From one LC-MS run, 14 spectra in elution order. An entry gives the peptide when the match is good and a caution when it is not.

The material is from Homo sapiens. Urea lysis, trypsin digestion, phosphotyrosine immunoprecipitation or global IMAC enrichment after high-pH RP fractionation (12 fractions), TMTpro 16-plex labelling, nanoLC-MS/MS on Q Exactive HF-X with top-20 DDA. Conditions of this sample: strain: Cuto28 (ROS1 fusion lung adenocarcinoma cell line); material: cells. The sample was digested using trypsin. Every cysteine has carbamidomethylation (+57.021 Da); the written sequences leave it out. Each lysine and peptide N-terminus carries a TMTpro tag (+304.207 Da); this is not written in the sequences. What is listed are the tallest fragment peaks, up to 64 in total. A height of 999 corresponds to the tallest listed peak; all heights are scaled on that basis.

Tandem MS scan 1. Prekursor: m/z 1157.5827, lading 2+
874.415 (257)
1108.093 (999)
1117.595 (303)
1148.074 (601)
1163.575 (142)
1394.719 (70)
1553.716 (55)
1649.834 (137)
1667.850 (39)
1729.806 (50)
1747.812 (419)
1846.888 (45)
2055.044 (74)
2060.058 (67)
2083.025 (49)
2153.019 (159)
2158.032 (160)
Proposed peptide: YVPPSSTDRSPY(+79.97)EK
Probability correct: 90%
Mods: phosphorylation on Y12 | Theoretical neutral mass: 2313.1539 Da
Labelled peaks: y6 at 1163.575, y10 at 1553.716, y12 at 1747.812, y12++ at 874.415, y13 at 1846.888, b10 at 1394.719, y12-H2O at 1729.806

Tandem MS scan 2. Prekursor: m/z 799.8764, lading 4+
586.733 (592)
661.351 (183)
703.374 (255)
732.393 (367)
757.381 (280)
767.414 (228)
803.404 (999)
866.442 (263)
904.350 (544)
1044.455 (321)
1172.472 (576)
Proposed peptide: GNQGAAPIQNQQAWQQPGNPY(+79.97)SSSQR
Probability correct: 60%
Labelled peaks: y7 at 904.350, y10 at 1172.472, y10++ at 586.733, b4 at 661.351, b5 at 732.393

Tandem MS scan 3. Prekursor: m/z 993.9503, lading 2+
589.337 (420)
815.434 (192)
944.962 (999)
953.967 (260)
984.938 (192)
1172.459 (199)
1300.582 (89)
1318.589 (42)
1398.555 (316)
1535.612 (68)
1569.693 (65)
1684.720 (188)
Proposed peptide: FHPEPY(+79.97)GLEDDQR
Probability correct: 90%
Mods: phosphorylation on Y6 | Theoretical neutral mass: 1985.8845 Da
Labelled peaks: y9 at 1172.459, y11 at 1398.555, y12 at 1535.612, b2 at 589.337, b4 at 815.434, b10 at 1569.693, b11 at 1684.720, precursor-H3PO4++ at 944.962, precursor-H2O++ at 984.938

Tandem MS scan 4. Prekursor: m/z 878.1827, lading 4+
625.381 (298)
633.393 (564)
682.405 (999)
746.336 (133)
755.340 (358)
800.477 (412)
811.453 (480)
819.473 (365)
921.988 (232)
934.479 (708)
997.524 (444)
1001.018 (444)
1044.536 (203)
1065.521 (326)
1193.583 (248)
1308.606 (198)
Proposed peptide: TGVAGEDMQDNSGTY(+79.97)GKIWEGSSK
Probability correct: 98%
Mods: phosphorylation on Y15 | Theoretical neutral mass: 3508.7003 Da
Labelled peaks: y3 at 625.381, y4 at 682.405, y5 at 811.453, y6 at 997.524, y9++ at 800.477, y10++ at 921.988, y12++ at 1001.018, y13++ at 1044.536, b4 at 633.393, b7 at 934.479, b8 at 1065.521, b9 at 1193.583, b10 at 1308.606

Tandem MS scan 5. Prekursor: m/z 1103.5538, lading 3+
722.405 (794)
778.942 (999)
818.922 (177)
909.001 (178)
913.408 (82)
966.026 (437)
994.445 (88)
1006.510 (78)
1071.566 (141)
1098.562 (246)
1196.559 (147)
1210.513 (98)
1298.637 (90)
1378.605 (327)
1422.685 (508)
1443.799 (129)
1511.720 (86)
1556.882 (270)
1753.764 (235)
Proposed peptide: VKEEGYELPYNPATDDY(+79.97)AVPPPR
Probability correct: 90%
Mods: phosphorylation on Y17 | Theoretical neutral mass: 3307.6299 Da
Labelled peaks: y8 at 994.445, y10 at 1210.513, y12 at 1378.605, b7 at 1443.799, b7++ at 722.405, b8 at 1556.882, b8++ at 778.942, b10++ at 909.001, b11++ at 966.026

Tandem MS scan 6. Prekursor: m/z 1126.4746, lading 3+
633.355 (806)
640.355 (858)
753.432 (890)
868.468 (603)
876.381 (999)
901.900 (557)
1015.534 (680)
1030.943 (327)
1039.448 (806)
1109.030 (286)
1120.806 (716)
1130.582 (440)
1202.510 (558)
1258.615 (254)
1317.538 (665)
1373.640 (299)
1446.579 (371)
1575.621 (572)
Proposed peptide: DNVY(+79.97)YYDEEGGGEEDQDFDLSQLHR
Probability correct: 98%
Mods: phosphorylation on Y4 | Theoretical neutral mass: 3376.4006 Da
Labelled peaks: y5 at 640.355, y6 at 753.432, y7 at 868.468, y8 at 1015.534, y10 at 1258.615, y11 at 1373.640, y16++ at 901.900, y18++ at 1030.943, b3 at 633.355, b4 at 876.381, b5 at 1039.448, b6 at 1202.510, b7 at 1317.538, b8 at 1446.579, b9 at 1575.621, precursor-NH3+++ at 1120.806

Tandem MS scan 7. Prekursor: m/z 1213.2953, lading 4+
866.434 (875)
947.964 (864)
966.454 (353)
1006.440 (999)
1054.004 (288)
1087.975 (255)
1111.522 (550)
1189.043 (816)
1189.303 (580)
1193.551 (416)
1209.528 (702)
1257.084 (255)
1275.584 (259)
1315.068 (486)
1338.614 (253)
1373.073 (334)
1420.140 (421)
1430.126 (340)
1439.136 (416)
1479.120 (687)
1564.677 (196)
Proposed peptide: RVPEYYGPYSSQYPDDYQYYPPGVRPESICSMPAY(+79.97)DR
Probability correct: 40%
Next best: RVPEYYGPYSSQYPDDYQYY(+79.97)PPGVRPESICSMPAYDR (15%)
These differ only in where the modification sits.
Labelled peaks, taking the likeliest candidate: y17++ at 1006.440, y18++ at 1087.975, y21++ at 1315.068, b12++ at 866.434, b13++ at 947.964, b15++ at 1054.004, b16++ at 1111.522, b18++ at 1257.084, b19++ at 1338.614, b20++ at 1420.140

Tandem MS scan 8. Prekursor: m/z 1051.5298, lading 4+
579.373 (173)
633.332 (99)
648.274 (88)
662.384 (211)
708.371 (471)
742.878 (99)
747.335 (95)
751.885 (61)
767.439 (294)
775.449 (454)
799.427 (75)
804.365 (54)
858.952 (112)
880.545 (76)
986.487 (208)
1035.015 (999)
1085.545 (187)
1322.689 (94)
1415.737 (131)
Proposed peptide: ELDLPSQDNVSLTSTETPPPLY(+79.97)VGPCQLGMQK
Probability correct: 90%
Mods: phosphorylation on Y22 | Theoretical neutral mass: 4202.0814 Da
Labelled peaks: y2 at 579.373, y4 at 767.439, y8++ at 633.332, y9 at 1322.689, y14++ at 986.487, y15++ at 1035.015, y16++ at 1085.545, b4 at 775.449, b10 at 1415.737, PPPLY(+79.97) internal at 648.274

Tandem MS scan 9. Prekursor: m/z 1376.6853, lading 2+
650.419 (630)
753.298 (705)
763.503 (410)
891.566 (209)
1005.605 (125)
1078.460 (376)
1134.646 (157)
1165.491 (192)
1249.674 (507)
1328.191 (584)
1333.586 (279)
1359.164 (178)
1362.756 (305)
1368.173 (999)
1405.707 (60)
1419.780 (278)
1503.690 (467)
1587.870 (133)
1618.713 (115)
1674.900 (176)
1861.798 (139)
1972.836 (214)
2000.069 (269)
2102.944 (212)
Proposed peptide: FVVIQNEDLGPASPLDSTFY(+79.97)R
Probability correct: 99%
Mods: phosphorylation on Y20 | Theoretical neutral mass: 2751.3482 Da
Labelled peaks: y5 at 753.298, y8 at 1078.460, y9 at 1165.491, y11 at 1333.586, y13 at 1503.690, y14 at 1618.713, y16 at 1861.798, y18 at 2102.944, b3 at 650.419, b4 at 763.503, b5 at 891.566, b6 at 1005.605, b7 at 1134.646, b8 at 1249.674, b9 at 1362.756, b10 at 1419.780, b12 at 1587.870, b13 at 1674.900, b16 at 2000.069, y17-NH3 at 1972.836, precursor-NH3++ at 1368.173

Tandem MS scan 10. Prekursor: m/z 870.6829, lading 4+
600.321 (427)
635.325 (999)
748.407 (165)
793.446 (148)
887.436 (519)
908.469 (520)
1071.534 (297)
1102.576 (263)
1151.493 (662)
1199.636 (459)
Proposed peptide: IPYDDY(+79.97)PVVFLPAYENPPAWIPPHER
Probability correct: 85%
Mods: phosphorylation on Y6 | Theoretical neutral mass: 3478.6964 Da
Labelled peaks: y5 at 635.325, y6 at 748.407, y9 at 1102.576, y10 at 1199.636, y10++ at 600.321, y15++ at 887.436, b4 at 793.446, b5 at 908.469, b6 at 1151.493

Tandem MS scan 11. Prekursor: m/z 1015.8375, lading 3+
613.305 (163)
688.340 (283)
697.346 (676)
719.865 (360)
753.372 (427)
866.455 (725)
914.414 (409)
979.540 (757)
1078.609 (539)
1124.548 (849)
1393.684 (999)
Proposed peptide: EFGDLLVDNMDVPATPLSAY(+79.97)QIPR
Probability correct: 90%
Mods: phosphorylation on Y20 | Theoretical neutral mass: 3044.4891 Da
Labelled peaks: y7 at 914.414, y9 at 1124.548, y10++ at 613.305, y12 at 1393.684, y12++ at 697.346, b4 at 753.372, b5 at 866.455, b6 at 979.540, b7 at 1078.609, y12-H2O++ at 688.340

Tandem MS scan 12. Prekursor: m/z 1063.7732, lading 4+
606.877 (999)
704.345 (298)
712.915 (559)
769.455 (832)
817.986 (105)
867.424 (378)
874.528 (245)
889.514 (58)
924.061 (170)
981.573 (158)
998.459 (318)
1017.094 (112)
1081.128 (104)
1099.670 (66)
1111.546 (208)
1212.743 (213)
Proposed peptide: RPMSIPIIPDIPIVDAQSGEDY(+79.97)DSFLMYSDDVLR
Probability correct: 85%
Mods: phosphorylation on Y22 | Theoretical neutral mass: 4251.0482 Da
Labelled peaks: y7 at 867.424, y8 at 998.459, y9 at 1111.546, b5 at 889.514, b7 at 1099.670, b8 at 1212.743, b8++ at 606.877, b10++ at 712.915, b11++ at 769.455, b12++ at 817.986, b13++ at 874.528, b14++ at 924.061, b15++ at 981.573, b16++ at 1017.094, b17++ at 1081.128

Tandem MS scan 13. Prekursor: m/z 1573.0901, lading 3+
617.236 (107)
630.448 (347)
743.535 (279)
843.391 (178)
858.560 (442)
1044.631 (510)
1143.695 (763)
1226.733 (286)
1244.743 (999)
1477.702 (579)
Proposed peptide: VLLLDGEVTPY(+79.97)ANTNNNAVDCNQVQLPQSDSSLQSLETSV
Probability correct: 35%
Next best: VLLLDGEVTPYANT(+79.97)NNNAVDCNQVQLPQSDSSLQSLETSV (15%)
These differ only in where the modification sits.
Labelled peaks, taking the likeliest candidate: y14 at 1477.702, b3 at 630.448, b4 at 743.535, b5 at 858.560, b7 at 1044.631, b8 at 1143.695, b9 at 1244.743, b9-H2O at 1226.733

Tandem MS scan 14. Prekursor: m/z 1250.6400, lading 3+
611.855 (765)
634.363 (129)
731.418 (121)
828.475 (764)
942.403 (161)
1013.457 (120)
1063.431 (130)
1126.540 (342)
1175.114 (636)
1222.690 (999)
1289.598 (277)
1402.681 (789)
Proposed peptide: TPSDY(+79.97)DLLIPPLGEDAFDALPPSLPPPPPPAR
Probability correct: 50%
Next best: T(+79.97)PSDYDLLIPPLGEDAFDALPPSLPPPPPPAR (5%)
These differ only in where the modification sits.
Labelled peaks, taking the likeliest candidate: y6 at 634.363, y7 at 731.418, y8 at 828.475, y12 at 1222.690, y12++ at 611.855, b6 at 1063.431, b8 at 1289.598, b9 at 1402.681